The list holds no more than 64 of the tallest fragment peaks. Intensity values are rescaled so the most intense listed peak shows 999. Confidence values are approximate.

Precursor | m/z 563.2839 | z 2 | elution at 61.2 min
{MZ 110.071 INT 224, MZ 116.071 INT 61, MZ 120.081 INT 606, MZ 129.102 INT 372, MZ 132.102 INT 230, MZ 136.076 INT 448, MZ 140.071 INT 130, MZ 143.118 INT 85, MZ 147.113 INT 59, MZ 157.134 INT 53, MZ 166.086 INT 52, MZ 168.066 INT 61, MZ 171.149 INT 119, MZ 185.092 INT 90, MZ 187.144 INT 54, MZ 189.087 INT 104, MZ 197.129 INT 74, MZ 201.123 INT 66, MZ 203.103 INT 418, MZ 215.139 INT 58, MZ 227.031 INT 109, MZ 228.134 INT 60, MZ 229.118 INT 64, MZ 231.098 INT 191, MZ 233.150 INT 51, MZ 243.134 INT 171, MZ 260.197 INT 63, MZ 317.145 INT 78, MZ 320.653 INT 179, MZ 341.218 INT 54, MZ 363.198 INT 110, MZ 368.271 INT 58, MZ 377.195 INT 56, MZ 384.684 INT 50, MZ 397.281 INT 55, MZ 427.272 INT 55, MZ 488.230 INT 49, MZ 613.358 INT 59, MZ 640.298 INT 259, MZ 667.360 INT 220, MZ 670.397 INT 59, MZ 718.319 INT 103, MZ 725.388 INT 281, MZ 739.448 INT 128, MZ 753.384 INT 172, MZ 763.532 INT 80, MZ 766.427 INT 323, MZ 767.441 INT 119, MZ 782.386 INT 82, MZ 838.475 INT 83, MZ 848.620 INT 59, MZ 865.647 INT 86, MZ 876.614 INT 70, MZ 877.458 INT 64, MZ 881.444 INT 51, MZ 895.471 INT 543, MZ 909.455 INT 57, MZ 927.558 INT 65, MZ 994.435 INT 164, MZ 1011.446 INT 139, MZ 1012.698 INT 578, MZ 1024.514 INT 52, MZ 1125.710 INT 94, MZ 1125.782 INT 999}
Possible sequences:
#1 TEEVCRIYL, confident
Elemental formula: C49H80N12O16S
Calculated monoisotopic mass: 1124.5536 Da
Error: -0.3 ppm
Explained intensity: 27%
Bond coverage: 6 of 8
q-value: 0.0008
Observed mass: 1124.553 Da
Residues whose order the peaks leave open: C5-R6, I7-Y8
Ion assignments: y1 (132.102), imm Y (136.076), a2 (203.103), b2 (231.098), internal EVCR (488.230), y5 (667.360), b6 (718.319), y6 (766.427), y7-H2O (877.458), y7 (895.471), y8 (1024.514)

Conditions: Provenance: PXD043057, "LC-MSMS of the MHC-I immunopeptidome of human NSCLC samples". The biological material was derived from Homo sapiens. Recorded for this sample: material: lung tumor tissue; clinical group: non-small cell lung carcinoma; extract: MHC class I immunoprecipitation (W6/32), eluted peptides. No protease step here; the peptides were measured undigested. The data come from orbitrap.